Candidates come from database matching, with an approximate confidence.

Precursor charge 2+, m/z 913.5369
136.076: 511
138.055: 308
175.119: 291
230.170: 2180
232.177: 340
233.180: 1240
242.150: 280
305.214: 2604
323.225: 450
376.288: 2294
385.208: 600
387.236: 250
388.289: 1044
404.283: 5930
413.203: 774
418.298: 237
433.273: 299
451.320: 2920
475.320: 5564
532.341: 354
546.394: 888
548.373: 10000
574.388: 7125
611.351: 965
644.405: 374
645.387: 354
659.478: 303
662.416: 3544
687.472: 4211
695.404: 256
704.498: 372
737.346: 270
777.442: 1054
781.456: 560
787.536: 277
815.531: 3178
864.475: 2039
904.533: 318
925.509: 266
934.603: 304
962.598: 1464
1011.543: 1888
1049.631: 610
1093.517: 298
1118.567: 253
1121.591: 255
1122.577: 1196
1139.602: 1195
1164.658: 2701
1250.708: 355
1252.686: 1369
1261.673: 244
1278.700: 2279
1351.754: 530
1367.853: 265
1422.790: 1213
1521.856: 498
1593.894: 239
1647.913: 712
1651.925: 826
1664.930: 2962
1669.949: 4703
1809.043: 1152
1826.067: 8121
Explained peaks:
451.320  y1
548.373  y2
662.416  y3
777.442  y4
864.475  y5
1011.543  y6
1139.602  y7
1252.686  y8
1351.754  y9
1422.790  y10
404.283  b1
475.320  b2
574.388  b3
687.472  b4
815.531  b5
962.598  b6
1049.631  b7
1164.658  b8
1278.700  b9
644.405  y3-18
645.387  y3-17
1121.591  y7-18
1122.577  y7-17
1261.673  b9-17
376.288  a1
546.394  a3
659.478  a4
787.536  a5
934.603  a6
1250.708  a9
904.533  precursor-18(2+)
1826.067  precursor
242.150  internal-IQ
305.214  whole tag
Shortlist:
1) [+304.2071]-VAVIQFSDNPK[+304.2071] (0.99)
Chemical formula: C71[13C]14H138N16[15N]4O23; Monoisotopic mass: 1825.0595 Da; Intensity explained: 77%; Bond coverage: 10 of 10; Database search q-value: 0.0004; Stretches of unproven order: none

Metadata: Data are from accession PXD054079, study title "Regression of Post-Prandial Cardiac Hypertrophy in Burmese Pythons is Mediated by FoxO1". The sample material stems from Python bivittatus. The sample: material: heart ventricle tissue; mixed: pooled feeding timepoints (TMT multiplex). Proteins were subjected to digestion with trypsin. These spectra were measured on Q Exactive HF-X. Processing: isotope clusters collapsed and converted to charge 1; other peaks left as measured.